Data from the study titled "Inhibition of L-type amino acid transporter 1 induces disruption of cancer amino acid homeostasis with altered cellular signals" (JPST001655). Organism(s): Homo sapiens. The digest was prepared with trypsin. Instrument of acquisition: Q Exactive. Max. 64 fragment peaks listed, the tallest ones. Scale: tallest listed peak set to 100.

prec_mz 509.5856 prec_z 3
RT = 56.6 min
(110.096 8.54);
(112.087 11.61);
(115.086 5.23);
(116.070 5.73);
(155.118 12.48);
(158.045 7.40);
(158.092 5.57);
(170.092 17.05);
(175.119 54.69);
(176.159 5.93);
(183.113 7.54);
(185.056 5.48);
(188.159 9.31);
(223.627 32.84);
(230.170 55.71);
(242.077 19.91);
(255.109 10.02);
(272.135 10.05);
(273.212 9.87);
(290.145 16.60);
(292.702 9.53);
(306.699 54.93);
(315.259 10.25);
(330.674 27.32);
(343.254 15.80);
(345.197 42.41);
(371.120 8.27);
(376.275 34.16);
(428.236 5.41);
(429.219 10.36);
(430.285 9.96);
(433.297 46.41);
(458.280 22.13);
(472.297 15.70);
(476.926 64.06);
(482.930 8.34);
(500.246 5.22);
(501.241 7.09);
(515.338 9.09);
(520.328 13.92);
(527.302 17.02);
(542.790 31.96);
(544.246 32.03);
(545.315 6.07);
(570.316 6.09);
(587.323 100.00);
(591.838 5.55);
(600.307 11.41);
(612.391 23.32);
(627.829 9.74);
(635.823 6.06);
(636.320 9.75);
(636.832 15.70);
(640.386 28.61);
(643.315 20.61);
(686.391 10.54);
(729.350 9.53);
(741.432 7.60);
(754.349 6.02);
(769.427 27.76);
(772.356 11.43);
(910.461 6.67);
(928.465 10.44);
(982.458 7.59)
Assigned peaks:
175.119,y1
290.145,y2
223.627,y3++
330.674,y5++
345.197,b1
458.280,b2
158.092,y1-NH3
272.135,y2-H2O
428.236,y3-H2O
429.219,y3-NH3
544.246,y4-NH3
643.315,y5-NH3
772.356,y6-NH3
542.790,y9-H3PO4++
527.302,b3-H3PO4
640.386,b4-H3PO4
769.427,b5-H3PO4
570.316,b8-H3PO4++
627.829,b9-H3PO4++
430.285,a2
476.926,prec-H3PO4+++
500.246,internal-EVDR
112.087,imm. R-NH3
230.170,cleaved tag
Peptide call: (+229.16)-DLS(+79.97)LEVDRDR (confident)
Mods: a TMT 6/10/11-plex tag on the N-terminus and phosphorylation on S3 | Mass error: +0.6 ppm | Share of listed intensity explained: 48% | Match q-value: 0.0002 | Protein match: E3 ubiquitin-protein ligase UBR5 (UBR5, O95071) | Protein positions: 2239-2248 | Organism: Homo sapiens